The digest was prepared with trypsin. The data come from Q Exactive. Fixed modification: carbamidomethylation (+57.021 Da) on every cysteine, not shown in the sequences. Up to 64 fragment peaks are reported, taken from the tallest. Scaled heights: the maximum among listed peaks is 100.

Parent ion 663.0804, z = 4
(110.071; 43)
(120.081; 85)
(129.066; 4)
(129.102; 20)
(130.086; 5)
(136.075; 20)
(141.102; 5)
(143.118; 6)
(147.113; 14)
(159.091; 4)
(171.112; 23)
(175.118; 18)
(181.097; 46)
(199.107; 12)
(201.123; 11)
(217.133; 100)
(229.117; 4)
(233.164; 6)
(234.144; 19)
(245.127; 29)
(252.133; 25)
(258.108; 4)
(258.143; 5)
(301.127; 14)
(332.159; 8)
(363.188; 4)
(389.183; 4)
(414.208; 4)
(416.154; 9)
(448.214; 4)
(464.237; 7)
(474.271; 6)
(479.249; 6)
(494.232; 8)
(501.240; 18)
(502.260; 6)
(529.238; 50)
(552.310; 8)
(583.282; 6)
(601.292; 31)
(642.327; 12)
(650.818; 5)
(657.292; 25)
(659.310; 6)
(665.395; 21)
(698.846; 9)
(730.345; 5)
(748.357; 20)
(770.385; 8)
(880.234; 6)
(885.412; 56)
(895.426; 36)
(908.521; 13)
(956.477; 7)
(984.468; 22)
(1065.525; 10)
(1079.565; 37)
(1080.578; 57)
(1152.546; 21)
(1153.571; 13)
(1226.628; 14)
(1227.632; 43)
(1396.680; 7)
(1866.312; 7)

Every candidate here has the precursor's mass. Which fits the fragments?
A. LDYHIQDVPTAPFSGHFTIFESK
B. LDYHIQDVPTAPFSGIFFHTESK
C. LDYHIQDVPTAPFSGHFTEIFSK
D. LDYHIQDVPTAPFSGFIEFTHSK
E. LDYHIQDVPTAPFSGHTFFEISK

Option: B; peptide: LDYHIQDVPTAPFSGIFFHTESK. b and y ions matched: 13 for A, 18 for B, 12 for C, 13 for D and 12 for E.

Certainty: 99%
Annotation: {"147.11": "y1", "234.14": "y2", "363.19": "y3", "464.24": "y4", "601.29": "y5", "748.36": "y6", "895.43": "y7", "448.21": "y7^2", "1065.53": "y9", "1152.55": "y10", "1396.68": "y12", "698.85": "y12^2", "229.12": "b2", "529.24": "b4", "642.33": "b5", "770.39": "b6", "885.41": "b7", "984.47": "b8", "129.10": "y1-18", "130.09": "y1-17", "583.28": "y5-18", "730.35": "y6-18", "201.12": "a2", "501.24": "a4", "956.48": "a8", "143.12": "internal-GI-28", "171.11": "internal-GI", "181.10": "internal-PT-18", "199.11": "internal-PT", "217.13": "internal-PF-28", "245.13": "internal-PF", "258.14": "internal-SGI", "301.13": "internal-YH", "332.16": "internal-PFS", "389.18": "internal-PFSG", "416.15": "internal-DYH", "494.23": "internal-HIQD", "502.26": "internal-PFSGI", "110.07": "H immonium", "120.08": "F immonium", "136.08": "Y immonium"}